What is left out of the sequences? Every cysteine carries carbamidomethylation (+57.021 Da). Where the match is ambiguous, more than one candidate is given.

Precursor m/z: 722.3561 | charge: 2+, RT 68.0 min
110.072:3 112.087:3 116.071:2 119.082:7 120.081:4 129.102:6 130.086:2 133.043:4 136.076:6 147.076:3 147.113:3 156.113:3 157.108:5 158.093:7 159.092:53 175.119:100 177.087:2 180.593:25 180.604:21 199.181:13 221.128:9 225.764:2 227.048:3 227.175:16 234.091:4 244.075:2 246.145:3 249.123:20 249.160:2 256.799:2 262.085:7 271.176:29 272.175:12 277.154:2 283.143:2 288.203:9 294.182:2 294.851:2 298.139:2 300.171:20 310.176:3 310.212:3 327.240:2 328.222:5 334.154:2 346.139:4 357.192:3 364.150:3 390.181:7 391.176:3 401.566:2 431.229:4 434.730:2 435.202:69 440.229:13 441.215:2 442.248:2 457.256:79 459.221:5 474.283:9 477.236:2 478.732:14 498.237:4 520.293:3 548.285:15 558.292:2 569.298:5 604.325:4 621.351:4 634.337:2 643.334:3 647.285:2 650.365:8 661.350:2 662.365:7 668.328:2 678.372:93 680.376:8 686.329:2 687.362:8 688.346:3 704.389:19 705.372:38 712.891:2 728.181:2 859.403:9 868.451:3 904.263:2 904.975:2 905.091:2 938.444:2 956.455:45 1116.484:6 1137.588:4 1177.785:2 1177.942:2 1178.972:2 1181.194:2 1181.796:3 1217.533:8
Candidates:
1. ILTCPPTYGMYK [90%]
Elemental formula: C66H102N14O18S2; Calculated monoisotopic mass: 1442.6938 Da; Precursor mass error: +2.7 ppm; Share of listed intensity explained: 15%; Backbone bonds with an ion: 8 of 11; From protein: histidinol-phosphate transaminase (A0A0F7SUF0); Position in protein: 125-136; Taxon: Phaffia rhodozyma; Stretches of unproven order: P6-Y8
Assigned peaks: 129.102: y1-H2O, 130.086: y1-NH3, 133.043: Imm-C(cam), 136.076: Imm-Y, 147.113: y1, 199.181: a2, 227.175: b2, 310.176: y2, 310.212: b3-H2O, 328.222: b3, 441.215: y3, 478.732: y8++, 498.237: y4, 859.403: y7, 938.444: y8-H2O, 956.455: y8, 1116.484: y9, 1217.533: y10

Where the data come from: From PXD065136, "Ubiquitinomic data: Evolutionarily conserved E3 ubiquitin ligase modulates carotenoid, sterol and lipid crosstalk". Origin (species): Phaffia rhodozyma. Recorded for this sample: strain: CBS 6938; genotype: wild type; material: cells; time: 12 h culture; extract: K-ε-GG ubiquitin remnant peptide enrichment. Proteolysis was carried out with trypsin. How were the spectra acquired? On Q Exactive HF-X, using HCD.